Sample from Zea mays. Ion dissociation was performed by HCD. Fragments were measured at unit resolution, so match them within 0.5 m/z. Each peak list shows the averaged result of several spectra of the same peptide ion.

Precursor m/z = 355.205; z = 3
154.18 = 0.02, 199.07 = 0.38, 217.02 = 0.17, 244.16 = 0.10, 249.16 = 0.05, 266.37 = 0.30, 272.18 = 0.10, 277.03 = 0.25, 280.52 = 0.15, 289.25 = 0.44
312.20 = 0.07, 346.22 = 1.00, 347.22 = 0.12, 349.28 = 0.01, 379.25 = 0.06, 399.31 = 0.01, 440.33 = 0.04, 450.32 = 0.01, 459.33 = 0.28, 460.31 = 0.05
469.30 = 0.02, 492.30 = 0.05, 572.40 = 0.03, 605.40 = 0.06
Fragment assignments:
289.25 y3+
346.22 y4+
459.33 y5+
572.40 y6+
266.37 b2+
492.30 b4+
605.40 b5+
272.18 y3-NH3+
249.16 b2-NH3+
379.25 b7-H2O++
460.31 y5+ 13C
Candidates, best first:
1. HKPELLGGGR 0.99
Mods: none; Monoisotopic mass: 1062.5934 Da; Species: Zea mays